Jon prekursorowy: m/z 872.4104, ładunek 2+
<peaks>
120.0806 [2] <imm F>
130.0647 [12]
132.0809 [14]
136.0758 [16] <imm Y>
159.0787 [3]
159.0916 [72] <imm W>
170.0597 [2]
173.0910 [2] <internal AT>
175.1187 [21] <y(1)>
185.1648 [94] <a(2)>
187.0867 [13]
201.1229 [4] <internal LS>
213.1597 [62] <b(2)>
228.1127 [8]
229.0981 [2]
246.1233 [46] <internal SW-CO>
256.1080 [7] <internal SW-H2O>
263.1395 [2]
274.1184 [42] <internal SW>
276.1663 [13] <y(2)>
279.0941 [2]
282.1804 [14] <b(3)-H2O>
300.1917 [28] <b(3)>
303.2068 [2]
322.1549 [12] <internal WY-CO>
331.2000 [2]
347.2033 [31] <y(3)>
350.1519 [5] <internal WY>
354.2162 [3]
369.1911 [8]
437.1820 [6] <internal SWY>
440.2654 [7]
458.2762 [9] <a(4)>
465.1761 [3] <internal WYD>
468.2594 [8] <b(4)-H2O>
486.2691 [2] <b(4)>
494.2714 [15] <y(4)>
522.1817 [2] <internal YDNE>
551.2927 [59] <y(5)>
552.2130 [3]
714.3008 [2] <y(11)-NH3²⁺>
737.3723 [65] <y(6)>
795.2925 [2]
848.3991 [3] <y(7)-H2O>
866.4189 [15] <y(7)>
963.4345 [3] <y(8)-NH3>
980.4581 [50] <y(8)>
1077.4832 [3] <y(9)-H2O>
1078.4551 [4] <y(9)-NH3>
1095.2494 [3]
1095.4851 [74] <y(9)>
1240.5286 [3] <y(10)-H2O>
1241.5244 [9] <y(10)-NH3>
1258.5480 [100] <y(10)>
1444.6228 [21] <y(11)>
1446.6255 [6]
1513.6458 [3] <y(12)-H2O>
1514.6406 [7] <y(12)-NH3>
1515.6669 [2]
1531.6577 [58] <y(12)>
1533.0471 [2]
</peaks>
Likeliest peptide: VLSWYDNEWGFATR
Estimated probability: 0.99
Calculated mass: 1742.8053 Da
Error: +0.6 ppm
Explained intensity: 91%
Species: Caulobacter vibrioides
Precursor neutral mass: 1742.806 Da

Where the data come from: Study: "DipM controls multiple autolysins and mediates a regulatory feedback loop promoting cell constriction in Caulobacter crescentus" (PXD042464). Sampled organism(s): Caulobacter vibrioides. Experimental condition: strain: NA1000 derivative; material: cells; extract: anti-FLAG co-immunoprecipitation after formaldehyde crosslinking. Digestion: trypsin. Fragment spectra were generated by HCD and measured on Q Exactive Plus.